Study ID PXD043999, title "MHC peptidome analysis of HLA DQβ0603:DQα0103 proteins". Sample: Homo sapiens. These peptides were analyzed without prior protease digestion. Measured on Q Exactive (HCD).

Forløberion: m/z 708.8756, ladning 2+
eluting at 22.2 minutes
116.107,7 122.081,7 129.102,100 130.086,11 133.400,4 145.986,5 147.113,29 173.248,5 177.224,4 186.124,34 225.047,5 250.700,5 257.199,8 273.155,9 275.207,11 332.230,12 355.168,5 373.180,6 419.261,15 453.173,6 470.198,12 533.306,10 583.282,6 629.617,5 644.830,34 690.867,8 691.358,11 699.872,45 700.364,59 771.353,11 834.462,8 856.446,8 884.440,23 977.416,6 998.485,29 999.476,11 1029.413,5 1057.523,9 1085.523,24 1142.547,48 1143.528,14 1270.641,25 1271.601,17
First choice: [Gln->pyro-Glu]-QSRDISTLNSGKK
Confidence: 0.99
Monoisotopic mass: 1415.7369 Da
Precursor mass error: -0.1 ppm
Share of listed intensity explained: 77%
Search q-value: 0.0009
From protein: Dolichyl-diphosphooligosaccharide--protein glycosyltransferase subunit 1 (RPN1, P04843)
Location: 505-517
Taxon: Homo sapiens
Precursor neutral mass: 1415.737 Da
Assignments:
116.107,7(unknown) 122.081,7(unknown) 129.102,100(y1-H2O) 130.086,11(y1-NH3) 133.400,4(unknown) 145.986,5(unknown) 147.113,29(y1) 173.248,5(unknown) 177.224,4(unknown) 186.124,34(internal GK) 225.047,5(unknown) 250.700,5(unknown) 257.199,8(unknown) 273.155,9(internal SGK) 275.207,11(y2) 332.230,12(y3) 355.168,5(b3) 373.180,6(unknown) 419.261,15(y4) 453.173,6(b4-NH3) 470.198,12(b4) 533.306,10(y5) 583.282,6(b5) 629.617,5(unknown) 644.830,34(unknown) 690.867,8(unknown) 691.358,11(unknown) 699.872,45(precursor-H2O(2+)) 700.364,59(precursor-NH3(2+)) 771.353,11(b7) 834.462,8(y8) 856.446,8(a8) 884.440,23(b8) 977.416,6(unknown) 998.485,29(b9) 999.476,11(unknown) 1029.413,5(unknown) 1057.523,9(a10) 1085.523,24(b10) 1142.547,48(b11) 1143.528,14(unknown) 1270.641,25(b12) 1271.601,17(unknown)